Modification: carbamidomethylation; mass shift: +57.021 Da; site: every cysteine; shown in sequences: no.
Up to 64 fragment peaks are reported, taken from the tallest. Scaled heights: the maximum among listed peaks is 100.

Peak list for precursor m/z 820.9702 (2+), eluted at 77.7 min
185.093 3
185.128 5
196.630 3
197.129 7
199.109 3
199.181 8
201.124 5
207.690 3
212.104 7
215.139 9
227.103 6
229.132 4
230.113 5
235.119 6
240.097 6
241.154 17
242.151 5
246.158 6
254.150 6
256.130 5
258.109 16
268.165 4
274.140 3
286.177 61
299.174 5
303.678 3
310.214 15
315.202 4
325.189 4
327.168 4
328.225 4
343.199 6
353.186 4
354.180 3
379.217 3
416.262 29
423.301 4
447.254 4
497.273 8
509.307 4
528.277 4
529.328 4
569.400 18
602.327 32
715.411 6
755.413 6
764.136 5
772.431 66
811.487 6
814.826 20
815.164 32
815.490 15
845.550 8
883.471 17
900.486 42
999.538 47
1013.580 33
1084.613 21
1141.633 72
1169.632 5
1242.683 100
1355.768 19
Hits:
* TALITGALQGIGEGIAR (confidence 0.98)
Mods: none | Calculated mass: 1639.9257 Da | Precursor mass error: +0.1 ppm | Share of listed intensity explained: 67% | Measured neutral mass: 1639.926 Da
Ions assigned: internal-AL at 185.13; internal-IT-H2O at 197.13; internal-TGA-H2O at 212.10; internal-IT at 215.14; y2-NH3 at 229.13; internal-TGA at 230.11; internal-LQ at 242.15; y2 at 246.16; b3-H2O at 268.17; b3 at 286.18; internal-LQG at 299.17; internal-LIT-H2O at 310.21; internal-LIT at 328.23; internal-ITGA at 343.20; y4 at 416.26; y5-NH3 at 528.28; y6 at 602.33; y7 at 715.41; y8-NH3 at 755.41; y8 at 772.43; y9-NH3 at 883.47; y9 at 900.49; y10 at 1013.58; y11 at 1084.61; y12 at 1141.63; y13 at 1242.68; y14 at 1355.77

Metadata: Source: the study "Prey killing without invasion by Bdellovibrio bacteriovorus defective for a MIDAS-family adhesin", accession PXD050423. Experimental condition: organism: Escherichia coli prey with Bdellovibrio bacteriovorus predator; strain: B. bacteriovorus HD100 Δbd0875 on E. coli S17-1; material: empty bdelloplasts enriched by Percoll gradient; genotype: predator deletion of bd0875 (MIDAS adhesin). Digestion: trypsin. The instrument in this experiment was Q Exactive; ions were fragmented by HCD.